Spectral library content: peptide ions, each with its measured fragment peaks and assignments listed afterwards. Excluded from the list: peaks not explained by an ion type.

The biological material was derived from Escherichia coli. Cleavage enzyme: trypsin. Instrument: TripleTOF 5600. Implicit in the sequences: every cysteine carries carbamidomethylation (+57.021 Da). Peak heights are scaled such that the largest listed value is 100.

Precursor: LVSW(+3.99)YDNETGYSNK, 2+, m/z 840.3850
185.162;27% a2
213.163;47% b2
261.159;20% y2
278.117;20% int SW(+3.99)
348.190;20% y3
490.258;20% b4
568.266;20% y5
669.317;20% y6
734.313;33% y12^2
768.365;22% b6
831.373;27% precursor-H2O^2
912.400;13% y8
1009.407;13% y9-H2O
1027.457;53% y9
1173.487;13% y10-NH3
1190.516;100% y10
1332.586;13% b11
1363.560;22% y11-NH3
1380.562;40% y11
1467.576;84% y12
Posterior probability: 0.90